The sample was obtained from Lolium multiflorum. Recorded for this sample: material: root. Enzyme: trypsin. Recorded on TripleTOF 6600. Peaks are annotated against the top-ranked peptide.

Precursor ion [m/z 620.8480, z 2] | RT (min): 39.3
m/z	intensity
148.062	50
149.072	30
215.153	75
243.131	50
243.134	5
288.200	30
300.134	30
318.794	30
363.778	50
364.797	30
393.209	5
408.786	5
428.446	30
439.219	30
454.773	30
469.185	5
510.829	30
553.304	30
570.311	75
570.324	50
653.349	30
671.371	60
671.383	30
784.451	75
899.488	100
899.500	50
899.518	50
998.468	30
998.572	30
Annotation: 288.200 -> y2 +LR, 570.324 -> y5 +PGQ, 671.383 -> y6 +T, 784.451 -> y7 +L, 899.500 -> y8 +D, 998.572 -> y9 +V, 243.134 -> b2 +EL, 570.311 -> b5 +VDL, 671.371 -> b6 +T, 553.304 -> y5-NH3, 439.219 -> b4-H2O, 653.349 -> b6-H2O
Putative peptide: ELVDLTPGQLR
How sure: 0.99
Modifications: none | Elemental formula: C54H93N15O18 | Calculated mass: 1239.6823 Da | Mass error: -0.7 ppm | Explained intensity: 44% | Measured neutral mass: 1239.681 Da